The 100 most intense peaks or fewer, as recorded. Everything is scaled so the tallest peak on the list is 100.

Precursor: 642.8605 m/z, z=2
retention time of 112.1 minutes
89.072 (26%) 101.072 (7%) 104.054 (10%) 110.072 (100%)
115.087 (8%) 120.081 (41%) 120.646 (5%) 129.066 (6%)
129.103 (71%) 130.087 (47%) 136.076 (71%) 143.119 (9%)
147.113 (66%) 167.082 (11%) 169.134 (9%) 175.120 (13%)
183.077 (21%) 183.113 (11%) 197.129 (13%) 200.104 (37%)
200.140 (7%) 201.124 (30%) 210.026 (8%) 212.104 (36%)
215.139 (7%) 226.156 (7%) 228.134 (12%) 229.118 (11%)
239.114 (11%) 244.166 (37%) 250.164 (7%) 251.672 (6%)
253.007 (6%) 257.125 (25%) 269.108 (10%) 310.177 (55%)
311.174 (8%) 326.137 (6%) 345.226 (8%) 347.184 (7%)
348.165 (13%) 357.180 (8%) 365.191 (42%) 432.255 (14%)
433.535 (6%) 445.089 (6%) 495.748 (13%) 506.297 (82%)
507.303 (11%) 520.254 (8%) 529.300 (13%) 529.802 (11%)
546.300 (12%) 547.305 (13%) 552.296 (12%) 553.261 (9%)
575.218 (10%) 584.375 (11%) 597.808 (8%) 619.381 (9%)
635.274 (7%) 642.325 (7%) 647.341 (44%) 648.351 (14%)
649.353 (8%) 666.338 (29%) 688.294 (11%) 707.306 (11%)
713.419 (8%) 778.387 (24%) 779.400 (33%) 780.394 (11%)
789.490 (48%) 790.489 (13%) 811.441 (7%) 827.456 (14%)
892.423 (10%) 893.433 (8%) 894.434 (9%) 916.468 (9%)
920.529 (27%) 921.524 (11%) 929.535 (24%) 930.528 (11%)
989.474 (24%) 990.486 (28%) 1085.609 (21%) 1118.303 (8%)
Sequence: INHMGIIPVYK (99%)
Modified residues: none
Theoretical neutral mass: 1283.7060 Da
Precursor error: +0.3 ppm
Bonds covered: 8 of 10
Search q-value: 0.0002
From protein: Uncharacterized aminotransferase HP_0736 (HP_0736, O25436)
Residues: 324-334
Protein's organism: Helicobacter pylori
Stretches of unproven order: I1-N2, P8-V9
Fragment matches: 104.054: imm. M; 110.072: imm. H; 129.103: y1-H2O; 130.087: y1-NH3; 136.076: imm. Y; 147.113: y1; 169.134: int PV-CO; 197.129: int PV; 200.140: a2; 228.134: b2; 269.108: int HM; 310.177: y2; 347.184: b3-H2O; 348.165: b3-NH3; 365.191: b3; 506.297: y4; 507.303: y4 13C; 529.300: y9++; 529.802: y9++ 13C; 553.261: b5; 619.381: y5; 666.338: b6; 789.490: y7; 790.489: y7 13C; 920.529: y8; 921.524: y8 13C

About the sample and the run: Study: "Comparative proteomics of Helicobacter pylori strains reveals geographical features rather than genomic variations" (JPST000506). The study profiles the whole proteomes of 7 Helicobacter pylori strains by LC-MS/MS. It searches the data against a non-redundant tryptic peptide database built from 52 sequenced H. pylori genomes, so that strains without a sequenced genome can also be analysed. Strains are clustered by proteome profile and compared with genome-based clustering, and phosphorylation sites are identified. Cleavage enzyme: trypsin.